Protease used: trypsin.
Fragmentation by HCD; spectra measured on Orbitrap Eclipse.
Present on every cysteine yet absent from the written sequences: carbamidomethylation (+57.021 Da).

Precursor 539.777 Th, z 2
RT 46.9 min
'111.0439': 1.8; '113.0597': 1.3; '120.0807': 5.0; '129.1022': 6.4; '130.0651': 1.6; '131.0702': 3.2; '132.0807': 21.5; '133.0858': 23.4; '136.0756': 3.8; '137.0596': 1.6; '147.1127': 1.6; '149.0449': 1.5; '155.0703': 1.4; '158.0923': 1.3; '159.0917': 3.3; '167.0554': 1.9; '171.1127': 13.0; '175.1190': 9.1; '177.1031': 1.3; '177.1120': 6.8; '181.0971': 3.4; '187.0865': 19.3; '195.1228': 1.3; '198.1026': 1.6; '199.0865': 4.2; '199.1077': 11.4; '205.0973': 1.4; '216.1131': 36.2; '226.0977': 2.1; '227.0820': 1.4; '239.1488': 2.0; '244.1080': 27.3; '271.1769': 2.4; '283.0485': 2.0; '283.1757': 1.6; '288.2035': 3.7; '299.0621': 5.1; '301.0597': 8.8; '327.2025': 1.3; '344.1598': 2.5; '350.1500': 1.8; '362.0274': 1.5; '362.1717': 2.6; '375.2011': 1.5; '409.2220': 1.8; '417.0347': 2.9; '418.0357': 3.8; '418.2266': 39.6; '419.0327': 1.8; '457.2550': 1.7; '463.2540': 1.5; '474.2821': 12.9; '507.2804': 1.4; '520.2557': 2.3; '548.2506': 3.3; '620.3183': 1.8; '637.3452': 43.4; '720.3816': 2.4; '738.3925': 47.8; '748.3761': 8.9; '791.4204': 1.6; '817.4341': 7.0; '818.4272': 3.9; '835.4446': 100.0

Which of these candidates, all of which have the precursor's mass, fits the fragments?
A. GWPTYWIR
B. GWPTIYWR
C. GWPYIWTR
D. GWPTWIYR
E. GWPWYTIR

A

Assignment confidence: confident, 99%
Ion assignments:
y1: 175.1190
y2: 288.2035
y3: 474.2821
y4: 637.3452
y5: 738.3925
y6: 835.4446
y6²⁺: 418.2266
b2: 244.1080
y1-NH3: 158.0923
y2-NH3: 271.1769
y3-NH3: 457.2550
y4-NH3: 620.3183
y5-H2O: 720.3816
y6-H2O: 817.4341
y6-NH3: 818.4272
y6-H2O²⁺: 409.2220
b2-H2O: 226.0977
a2: 216.1131
int. PT-CO: 171.1127
int. PT-H2O: 181.0971
int. PT: 199.1077
int. PTY-H2O: 344.1598
int. YW: 350.1500
int. PTY: 362.1717
int. WPTY: 548.2506
imm Y: 136.0756
imm W: 159.0917